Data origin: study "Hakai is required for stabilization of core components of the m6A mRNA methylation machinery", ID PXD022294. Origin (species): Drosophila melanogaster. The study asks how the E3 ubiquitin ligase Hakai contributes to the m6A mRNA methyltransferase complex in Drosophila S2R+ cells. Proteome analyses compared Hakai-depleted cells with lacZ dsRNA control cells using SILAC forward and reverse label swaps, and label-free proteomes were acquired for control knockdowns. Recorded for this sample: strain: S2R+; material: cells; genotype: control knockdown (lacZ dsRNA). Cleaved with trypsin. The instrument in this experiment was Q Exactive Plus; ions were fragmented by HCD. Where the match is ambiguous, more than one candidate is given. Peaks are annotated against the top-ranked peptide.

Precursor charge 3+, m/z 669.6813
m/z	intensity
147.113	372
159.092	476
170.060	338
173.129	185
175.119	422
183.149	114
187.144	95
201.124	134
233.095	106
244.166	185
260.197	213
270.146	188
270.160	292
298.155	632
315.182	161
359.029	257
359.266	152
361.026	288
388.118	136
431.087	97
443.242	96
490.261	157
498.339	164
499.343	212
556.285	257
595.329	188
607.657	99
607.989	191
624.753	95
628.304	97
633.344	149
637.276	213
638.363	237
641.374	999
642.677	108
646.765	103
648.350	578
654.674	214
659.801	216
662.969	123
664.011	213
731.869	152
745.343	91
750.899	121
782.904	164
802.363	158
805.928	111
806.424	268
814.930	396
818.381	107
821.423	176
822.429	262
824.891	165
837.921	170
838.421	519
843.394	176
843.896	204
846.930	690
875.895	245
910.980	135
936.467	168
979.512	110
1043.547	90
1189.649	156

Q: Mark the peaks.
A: y(14)++ = 846.930; b(2)-NH3 = 298.155; precursor-CH4SO+++ = 648.350; y(14)-NH3++ = 838.421; imm. W = 159.092; y(14)-CH4SO++ = 814.930; y(1) = 147.113; precursor-NH3+++ = 664.011; y(2) = 260.197; y(15)+++ isotope = 607.989; y(10)++ = 595.329; y(14)-H2O++ = 837.921; b(13)++ = 824.891; y(13)++ = 782.904; b(2) = 315.182; y(8)++ = 490.261; y(10) = 1189.649; y(3) = 359.266; y(15)++ = 910.980; y(13)-CH4SO++ = 750.899; y(8) = 979.512; b(6) = 818.381; y(15)+++ = 607.657; b(3) = 443.242

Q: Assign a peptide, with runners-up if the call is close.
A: WKQEM[Oxidation]VPIKEM[Oxidation]TDVLK
ID confidence: 0.99